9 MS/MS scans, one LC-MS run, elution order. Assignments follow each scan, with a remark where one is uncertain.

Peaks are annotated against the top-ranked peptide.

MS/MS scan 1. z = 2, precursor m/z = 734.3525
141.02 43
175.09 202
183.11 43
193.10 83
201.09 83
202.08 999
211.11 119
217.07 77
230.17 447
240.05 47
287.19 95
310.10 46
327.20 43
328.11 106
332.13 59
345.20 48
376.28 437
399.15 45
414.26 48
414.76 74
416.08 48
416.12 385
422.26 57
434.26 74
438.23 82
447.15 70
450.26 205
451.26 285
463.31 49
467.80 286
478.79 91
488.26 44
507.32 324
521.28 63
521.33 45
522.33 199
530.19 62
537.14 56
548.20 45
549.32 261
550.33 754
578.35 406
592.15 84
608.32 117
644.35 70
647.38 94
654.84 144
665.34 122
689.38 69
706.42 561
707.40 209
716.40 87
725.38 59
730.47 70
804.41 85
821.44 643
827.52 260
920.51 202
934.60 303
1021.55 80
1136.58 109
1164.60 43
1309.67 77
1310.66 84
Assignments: 821.44 y5, 230.17 cleaved tag, 376.28 y1, 578.35 y3, 507.32 y2, 707.40 y4, 920.51 y6, 175.09 a2, 1136.58 y8, 804.41 y5-NH3, 1021.55 y7, 447.15 b4, 689.38 y4-H2O, 530.19 b5-H2O, 332.13 b3, 548.20 b5
Hits:
* MAEDTVNEAMK[+229.1629] (confidence 0.99)
Error: -3.0 ppm
Share of listed intensity explained: 33%
Bonds covered: 8 of 10
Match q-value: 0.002
Order not fixed by the main ion series: M1-E3

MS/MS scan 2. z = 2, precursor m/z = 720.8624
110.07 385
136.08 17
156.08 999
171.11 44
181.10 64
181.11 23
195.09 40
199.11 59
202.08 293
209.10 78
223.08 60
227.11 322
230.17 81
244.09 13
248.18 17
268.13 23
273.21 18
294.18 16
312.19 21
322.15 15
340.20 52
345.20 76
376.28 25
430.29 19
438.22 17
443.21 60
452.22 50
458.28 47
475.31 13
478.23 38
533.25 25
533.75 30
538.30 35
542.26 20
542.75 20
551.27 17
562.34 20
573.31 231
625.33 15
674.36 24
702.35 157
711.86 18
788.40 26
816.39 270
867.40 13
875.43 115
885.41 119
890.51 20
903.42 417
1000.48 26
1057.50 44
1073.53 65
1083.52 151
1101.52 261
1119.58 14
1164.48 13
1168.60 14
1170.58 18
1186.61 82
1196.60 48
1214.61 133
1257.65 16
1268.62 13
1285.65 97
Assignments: 156.08 y1, 903.42 b6, 110.07 imm. H, 227.11 y2, 816.39 b5, 1101.52 b8, 573.31 b3, 702.35 b4, 1083.52 b8-H2O, 1214.61 b9, 885.41 b6-H2O, 875.43 a6, 1285.65 b10, 1186.61 a9, 230.17 cleaved tag, 209.10 y2-H2O, 345.20 b1, 1073.53 a8, 181.10 PT-H2O internal, 199.11 PT internal, 340.20 y3, 1196.60 b9-H2O, 458.28 b2, 171.11 PT-CO internal, 538.30 y5, 788.40 a5, 1000.48 b7, 674.36 a4, 312.19 PTL internal, 430.29 a2, 711.86 p-H2O(2+), 294.18 PTL-H2O internal, 1257.65 a10, 625.33 y6, 244.09 EN internal, 1268.62 b10-NH3
Hits:
* [+229.1629]-DLDENSPTLAH (confidence 0.99)
Error: +0.5 ppm
Share of listed intensity explained: 82%
Bonds covered: 10 of 10
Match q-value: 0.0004
Order not fixed by the main ion series: none

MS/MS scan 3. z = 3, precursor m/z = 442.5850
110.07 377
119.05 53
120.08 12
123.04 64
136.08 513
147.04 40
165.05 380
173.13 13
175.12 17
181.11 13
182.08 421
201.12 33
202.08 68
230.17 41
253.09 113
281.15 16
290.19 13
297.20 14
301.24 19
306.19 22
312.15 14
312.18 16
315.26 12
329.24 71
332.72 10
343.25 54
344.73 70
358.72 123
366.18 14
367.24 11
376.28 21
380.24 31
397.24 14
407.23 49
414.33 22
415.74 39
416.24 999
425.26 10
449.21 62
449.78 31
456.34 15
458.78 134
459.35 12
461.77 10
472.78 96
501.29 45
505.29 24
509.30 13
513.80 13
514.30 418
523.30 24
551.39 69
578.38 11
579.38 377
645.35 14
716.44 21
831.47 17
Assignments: 416.24 b5(2+), 136.08 imm. Y, 182.08 y1, 514.30 b7-H2O(2+), 110.07 imm. H, 579.38 b3, 358.72 b4(2+), 253.09 HD internal, 472.78 b6(2+), 329.24 b1, 551.39 a3, 407.23 b5-H2O(2+), 230.17 cleaved tag, 201.12 TV internal, 523.30 b7(2+), 414.33 a2, 716.44 b4, 301.24 a1, 831.47 b5, 281.15 y2, 366.18 HDI internal, 290.19 b3(2+), 173.13 TV-CO internal
Hits:
* [+229.1629]-VLHHDITVY (confidence 0.99)
Error: -0.8 ppm
Share of listed intensity explained: 74%
Bonds covered: 7 of 8
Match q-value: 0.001
Order not fixed by the main ion series: L2-H3

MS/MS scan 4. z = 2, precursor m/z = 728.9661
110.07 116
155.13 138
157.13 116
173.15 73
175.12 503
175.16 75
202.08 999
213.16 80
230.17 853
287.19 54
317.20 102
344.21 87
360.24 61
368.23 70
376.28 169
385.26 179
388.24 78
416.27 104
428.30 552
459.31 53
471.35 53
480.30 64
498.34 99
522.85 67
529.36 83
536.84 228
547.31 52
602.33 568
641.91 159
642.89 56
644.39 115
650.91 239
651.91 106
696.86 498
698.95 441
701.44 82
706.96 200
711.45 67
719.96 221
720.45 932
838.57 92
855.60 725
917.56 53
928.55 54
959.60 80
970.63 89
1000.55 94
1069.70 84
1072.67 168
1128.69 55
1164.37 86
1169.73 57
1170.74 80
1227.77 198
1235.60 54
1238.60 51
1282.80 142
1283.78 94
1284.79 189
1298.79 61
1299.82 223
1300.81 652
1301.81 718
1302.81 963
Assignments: 720.45 p-NH3(2+), 230.17 cleaved tag, 855.60 y5, 602.33 b4, 428.30 y5(2+), 175.12 y1, 536.84 b6(2+), 719.96 p-H2O(2+), 385.26 y3, 1072.67 b6, 641.91 b8(2+), 1282.80 b8, 498.34 y4, 838.57 y5-NH3, 970.63 y6, 1069.70 y7, 959.60 b5, 1170.74 y8, 388.24 b2, 368.23 y3-NH3, 480.30 b5(2+), 360.24 a2, 1169.73 b7, 287.19 b1, 459.31 a3
Hits:
* [+229.1629]-GTVDK[+229.1629]LPIR (confidence 0.99)
Error: -0.2 ppm
Share of listed intensity explained: 45%
Bonds covered: 8 of 8
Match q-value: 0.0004
Order not fixed by the main ion series: none

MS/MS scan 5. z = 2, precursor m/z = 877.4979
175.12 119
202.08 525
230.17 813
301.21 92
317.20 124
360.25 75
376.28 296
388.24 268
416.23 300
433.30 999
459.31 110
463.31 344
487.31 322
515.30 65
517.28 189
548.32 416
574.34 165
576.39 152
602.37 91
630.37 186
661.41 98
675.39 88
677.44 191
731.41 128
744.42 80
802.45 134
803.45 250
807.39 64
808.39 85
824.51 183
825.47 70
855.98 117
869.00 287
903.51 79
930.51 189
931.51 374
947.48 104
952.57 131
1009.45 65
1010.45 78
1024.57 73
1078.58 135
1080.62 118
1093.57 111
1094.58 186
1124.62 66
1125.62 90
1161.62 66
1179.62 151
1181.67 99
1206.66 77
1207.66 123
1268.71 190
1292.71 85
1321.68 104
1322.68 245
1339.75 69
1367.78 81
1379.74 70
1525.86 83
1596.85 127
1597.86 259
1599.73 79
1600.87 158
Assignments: 433.30 y2, 230.17 cleaved tag, 548.32 y3, 416.23 b2, 376.28 y1, 388.24 a2, 517.28 b3, 930.51 b7, 630.37 b4, 802.45 b6, 731.41 b5, 1093.57 b8, 1321.68 b10, 661.41 y4, 301.21 b1, 602.37 a4, 1125.62 y8 M+1, 1206.66 b9, 1124.62 y8
Hits:
* [+229.1629]-ADTITAQYIN[+0.9840]GK[+229.1629] (confidence 0.90)
Error: +8.5 ppm
Share of listed intensity explained: 41%
Bonds covered: 11 of 11
Order not fixed by the main ion series: none

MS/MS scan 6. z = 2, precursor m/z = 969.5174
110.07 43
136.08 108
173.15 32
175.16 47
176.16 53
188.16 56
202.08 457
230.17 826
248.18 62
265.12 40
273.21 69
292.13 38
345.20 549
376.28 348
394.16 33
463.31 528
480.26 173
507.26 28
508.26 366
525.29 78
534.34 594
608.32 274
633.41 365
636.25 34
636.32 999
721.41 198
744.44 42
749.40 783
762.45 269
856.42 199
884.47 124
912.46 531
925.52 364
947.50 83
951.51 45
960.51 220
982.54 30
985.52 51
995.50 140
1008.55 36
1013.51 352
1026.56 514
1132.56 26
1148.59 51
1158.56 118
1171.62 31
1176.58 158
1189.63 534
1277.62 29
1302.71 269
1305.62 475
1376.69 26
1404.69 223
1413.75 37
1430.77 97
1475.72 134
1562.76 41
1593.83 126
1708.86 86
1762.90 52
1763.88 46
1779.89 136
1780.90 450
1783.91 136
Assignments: no assignments
Hits: no peptide assigned

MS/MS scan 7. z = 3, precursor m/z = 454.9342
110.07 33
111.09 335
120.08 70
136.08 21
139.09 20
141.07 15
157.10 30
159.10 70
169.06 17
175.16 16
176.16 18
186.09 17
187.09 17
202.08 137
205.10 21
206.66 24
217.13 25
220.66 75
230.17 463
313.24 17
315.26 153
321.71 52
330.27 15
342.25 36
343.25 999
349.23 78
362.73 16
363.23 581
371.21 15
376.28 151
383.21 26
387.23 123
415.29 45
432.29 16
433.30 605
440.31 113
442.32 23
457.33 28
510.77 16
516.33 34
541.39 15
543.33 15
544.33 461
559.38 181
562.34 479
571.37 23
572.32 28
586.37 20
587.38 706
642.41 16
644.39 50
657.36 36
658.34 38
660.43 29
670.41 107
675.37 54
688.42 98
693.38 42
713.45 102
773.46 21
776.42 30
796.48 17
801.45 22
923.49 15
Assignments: 343.25 b1, 587.38 b3, 433.30 y2, 230.17 cleaved tag, 544.33 y3, 559.38 a3, 315.26 a1, 376.28 y1, 440.31 b2, 670.41 b4-H2O, 688.42 b4, 120.08 imm. F, 675.37 y4, 415.29 y2-H2O, 658.34 y4-NH3, 657.36 y4-H2O, 776.42 y5, 660.43 a4, 801.45 b5-H2O, 169.06 E[-18.0106]G internal, 510.77 y7(2+), 923.49 y6, 141.07 E[-18.0106]G-CO internal
Hits:
* [+229.1629]-LPFTME[-18.0106]GK[+229.1629] (confidence 0.60)
* [+229.1629]-LPFT[-18.0106]MEGK[+229.1629] (confidence 0.25)
* other (confidence 0.15)

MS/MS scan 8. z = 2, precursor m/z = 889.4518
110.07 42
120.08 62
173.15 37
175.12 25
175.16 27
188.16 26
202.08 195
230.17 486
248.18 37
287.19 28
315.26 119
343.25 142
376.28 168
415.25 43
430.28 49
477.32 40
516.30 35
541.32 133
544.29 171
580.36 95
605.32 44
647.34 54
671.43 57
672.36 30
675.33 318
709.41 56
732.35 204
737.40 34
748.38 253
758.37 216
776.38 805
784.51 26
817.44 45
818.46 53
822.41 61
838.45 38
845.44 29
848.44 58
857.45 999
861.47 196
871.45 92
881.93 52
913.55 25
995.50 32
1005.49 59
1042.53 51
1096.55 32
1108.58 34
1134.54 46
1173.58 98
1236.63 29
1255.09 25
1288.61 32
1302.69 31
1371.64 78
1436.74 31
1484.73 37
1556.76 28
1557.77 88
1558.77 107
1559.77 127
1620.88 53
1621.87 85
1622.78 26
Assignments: 857.45 p-CH4SO(2+), 230.17 cleaved tag, 376.28 y1, 343.25 b1, 541.32 b3-CH4SO, 315.26 a1, 1173.58 y8, 580.36 y3, 1371.64 y10-CH4SO, 120.08 imm. F, 1005.49 b7-CH4SO, 709.41 y4, 1042.53 y7, 1134.54 b8-CH4SO, 605.32 b3, 838.45 y5, 1288.61 y9, 672.36 b4-CH4SO
Hits:
* [+229.1629]-LM[+15.9949]DMGFEEGFK[+229.1629] (confidence 0.85)
* other (confidence 0.15)
Error: +3.3 ppm
Share of listed intensity explained: 40%
Bonds covered: 8 of 10
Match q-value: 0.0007
Order not fixed by the main ion series: G5-F6, G9-F10

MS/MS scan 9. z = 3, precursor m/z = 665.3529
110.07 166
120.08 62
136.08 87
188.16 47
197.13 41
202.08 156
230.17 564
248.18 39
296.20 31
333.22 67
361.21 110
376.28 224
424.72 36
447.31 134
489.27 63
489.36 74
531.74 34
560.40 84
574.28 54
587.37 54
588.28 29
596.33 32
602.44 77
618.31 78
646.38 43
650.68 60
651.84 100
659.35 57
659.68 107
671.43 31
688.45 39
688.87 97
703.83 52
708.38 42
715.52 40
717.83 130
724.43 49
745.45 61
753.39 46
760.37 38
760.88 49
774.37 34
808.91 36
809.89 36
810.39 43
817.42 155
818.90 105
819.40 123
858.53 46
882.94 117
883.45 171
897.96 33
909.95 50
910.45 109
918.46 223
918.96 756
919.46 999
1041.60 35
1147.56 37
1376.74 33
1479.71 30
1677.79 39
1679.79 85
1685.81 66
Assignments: no assignments
Hits: unknown

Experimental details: Sample origin: Chryseobacterium sp. P567. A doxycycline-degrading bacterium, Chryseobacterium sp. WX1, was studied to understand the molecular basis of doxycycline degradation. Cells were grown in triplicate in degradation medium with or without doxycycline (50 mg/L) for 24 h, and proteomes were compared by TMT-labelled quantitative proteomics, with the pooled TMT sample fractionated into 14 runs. Protease: trypsin. Precursors were fragmented using HCD; instrument: Orbitrap Exploris 480.